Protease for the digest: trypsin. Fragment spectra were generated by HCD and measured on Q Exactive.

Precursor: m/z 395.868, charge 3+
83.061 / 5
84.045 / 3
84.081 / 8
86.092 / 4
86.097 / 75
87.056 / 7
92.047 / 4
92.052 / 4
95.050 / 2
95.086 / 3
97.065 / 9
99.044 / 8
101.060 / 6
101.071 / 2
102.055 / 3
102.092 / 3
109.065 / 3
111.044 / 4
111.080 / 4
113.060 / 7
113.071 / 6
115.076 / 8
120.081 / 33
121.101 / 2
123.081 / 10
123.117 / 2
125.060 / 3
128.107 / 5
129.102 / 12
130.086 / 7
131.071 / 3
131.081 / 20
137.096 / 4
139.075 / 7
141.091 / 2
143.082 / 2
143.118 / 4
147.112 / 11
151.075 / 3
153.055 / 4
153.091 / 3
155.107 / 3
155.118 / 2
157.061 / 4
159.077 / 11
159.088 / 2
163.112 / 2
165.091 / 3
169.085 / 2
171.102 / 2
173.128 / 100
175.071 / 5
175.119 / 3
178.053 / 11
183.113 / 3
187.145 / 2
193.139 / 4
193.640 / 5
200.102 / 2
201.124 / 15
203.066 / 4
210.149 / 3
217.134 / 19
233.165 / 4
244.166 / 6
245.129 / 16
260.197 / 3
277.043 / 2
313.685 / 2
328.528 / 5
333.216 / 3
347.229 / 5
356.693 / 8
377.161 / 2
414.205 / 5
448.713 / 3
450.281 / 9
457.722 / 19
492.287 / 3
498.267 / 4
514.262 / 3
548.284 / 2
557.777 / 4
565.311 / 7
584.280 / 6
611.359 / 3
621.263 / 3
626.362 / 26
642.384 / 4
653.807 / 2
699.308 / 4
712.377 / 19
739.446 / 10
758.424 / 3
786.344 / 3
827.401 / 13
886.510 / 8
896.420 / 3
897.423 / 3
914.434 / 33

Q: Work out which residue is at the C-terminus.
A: That is lysine (K).

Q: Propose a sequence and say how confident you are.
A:
- ASLSDFDRFK, firm

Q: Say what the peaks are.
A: immonium K-NH3 84.081 | immonium L/I 86.097 | immonium F 120.081 | y1-H2O+ 129.102 | y1-NH3+ 130.086 | a2+ 131.081 | y1+ 147.112 | b2+ 159.077 | internal SL-CO 173.128 | internal SD-CO 175.071 | internal SL-H2O 183.113 | internal SL 201.124 | internal SD 203.066 | y3-NH3++ 217.134 | a3+ 244.166 | y5++ 356.693 | y6++ 414.205 | y7-H2O++ 448.713 | y3+ 450.281 | y7++ 457.722 | y8++ 514.262 | y4-NH3+ 548.284 | y9++ 557.777 | y4+ 565.311 | y5+ 712.377 | y6+ 827.401 | y7-H2O+ 896.420 | y7-H2O+ M+1 897.423 | y7+ 914.434

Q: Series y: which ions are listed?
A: y1, y3, y4, y5, y6, y7, y8 and y9.

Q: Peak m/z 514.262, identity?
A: You are looking at y8++ at m/z 514.262, which corresponds to the last 8 residues (LSDFDRFK), charge 2+.